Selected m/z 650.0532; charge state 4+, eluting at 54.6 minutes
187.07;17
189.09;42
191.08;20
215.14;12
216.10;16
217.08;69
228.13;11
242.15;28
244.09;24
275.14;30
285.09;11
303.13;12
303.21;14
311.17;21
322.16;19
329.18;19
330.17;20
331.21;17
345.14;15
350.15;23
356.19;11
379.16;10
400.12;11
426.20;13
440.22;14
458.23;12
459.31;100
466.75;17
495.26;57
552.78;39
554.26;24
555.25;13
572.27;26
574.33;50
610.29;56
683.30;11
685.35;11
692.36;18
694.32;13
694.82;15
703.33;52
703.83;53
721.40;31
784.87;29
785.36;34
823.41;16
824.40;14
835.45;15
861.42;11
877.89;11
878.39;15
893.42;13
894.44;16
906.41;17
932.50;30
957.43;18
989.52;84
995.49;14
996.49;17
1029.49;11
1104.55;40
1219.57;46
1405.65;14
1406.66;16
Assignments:
y2 303.21
y4 459.31
y5 574.33
y6 721.40
y7 835.45
y8 932.50
y8(2+) 466.75
y9 989.52
y9(2+) 495.26
y10 1104.55
y10(2+) 552.78
y11 1219.57
y11(2+) 610.29
y12 1405.65
y12(2+) 703.33
y13(2+) 784.87
y16(2+) 906.41
b2 217.08
b3 330.17
b4 458.23
b6 572.27
b7 685.35
b11 1029.49
y12-18(2+) 694.32
y12-17(2+) 694.82
b4-18 440.22
b6-18 554.26
b6-17 555.25
a2 189.09
internal GE 187.07
internal IT 215.14
internal TGG 216.10
internal GGI 228.13
internal LQ 242.15
internal GGE 244.09
internal YW-28 322.16
internal GGIT 329.18
internal TGGE 345.14
internal YW 350.15
internal LQGG 356.19
y12(2+) 13C 703.83
y13(2+) 13C 785.36
y12 13C 1406.66
ID: SELQGGITGGEYWDDGPNFDGVRK (0.99)
Calculated monoisotopic mass: 2596.1830 Da | Precursor mass error: +0.3 ppm | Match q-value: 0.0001 | Precursor neutral mass: 2596.184 Da | Order taken from the database: S1-E2, G9-E11, G21-V22, R23-K24

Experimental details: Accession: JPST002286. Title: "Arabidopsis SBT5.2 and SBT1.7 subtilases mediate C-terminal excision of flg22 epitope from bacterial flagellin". Experimental condition: organism: Arabidopsis thaliana; strain: Columbia; material: submerged culture medium; genotype: wild type; medium: B5 liquid medium with 1% sucrose; extract: Lys-C/trypsin digest. Digestion enzyme: trypsin. The instrument was Q Exactive, and the fragmentation method was HCD.